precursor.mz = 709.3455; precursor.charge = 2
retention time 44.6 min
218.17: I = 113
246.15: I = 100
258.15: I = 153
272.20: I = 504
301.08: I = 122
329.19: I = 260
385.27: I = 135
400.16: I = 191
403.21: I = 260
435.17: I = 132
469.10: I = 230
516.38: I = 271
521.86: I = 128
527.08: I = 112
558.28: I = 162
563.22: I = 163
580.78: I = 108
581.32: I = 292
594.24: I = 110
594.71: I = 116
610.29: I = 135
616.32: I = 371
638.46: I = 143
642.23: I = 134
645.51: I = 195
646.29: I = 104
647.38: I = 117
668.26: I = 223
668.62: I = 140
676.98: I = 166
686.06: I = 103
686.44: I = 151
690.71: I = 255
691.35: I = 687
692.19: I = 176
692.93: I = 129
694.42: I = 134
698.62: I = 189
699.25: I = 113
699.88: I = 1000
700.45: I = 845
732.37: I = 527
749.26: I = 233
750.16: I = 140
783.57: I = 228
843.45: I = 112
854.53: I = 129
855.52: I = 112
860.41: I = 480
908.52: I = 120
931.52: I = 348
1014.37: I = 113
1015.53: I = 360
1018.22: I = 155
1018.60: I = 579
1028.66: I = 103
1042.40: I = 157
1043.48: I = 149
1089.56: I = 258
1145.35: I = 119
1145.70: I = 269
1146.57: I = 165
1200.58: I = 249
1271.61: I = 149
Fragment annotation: 218.17: y2, 403.21: y4, 516.38: y5, 645.51: y6, 732.37: y7, 860.41: y8, 931.52: y9, 1018.60: y10, 1089.56: y11, 616.32: y13²⁺, 258.15: b3, 329.19: b4, 400.16: b5, 558.28: b7, 686.44: b8, 1015.53: b11, 1200.58: b13, 1271.61: b14, 385.27: y4-H2O, 843.45: y8-NH3, 668.26: b8-H2O, 301.08: a4, 699.88: prec-H2O²⁺
Sequences that fit: {"ADAAASAQSELGQAK": "99%"}
Modified residues: none
Formula: C57H96N18O24
Monoisotopic mass: 1416.6845 Da
Precursor mass error: -5.7 ppm
Matched intensity: 46%
Bond coverage: 12 of 14
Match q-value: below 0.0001
From protein: WW domain-containing protein (AB1Y20_015454, A0AB34JX89)
Protein's organism: Prymnesium parvum
Neutral mass: 1416.676 Da
Stretches of unproven order: A1-D2, G12-Q13

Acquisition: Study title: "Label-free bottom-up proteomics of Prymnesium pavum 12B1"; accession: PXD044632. Sample from Prymnesium parvum. Sample conditions: strain: 12B1; material: lyophilized cell pellet; extract: tryptic peptides (urea/SDS lysate). The protease used was trypsin. Fragmentation: CID; instrument: Orbitrap Fusion. MS2 resolution: low (0.5 m/z tolerance).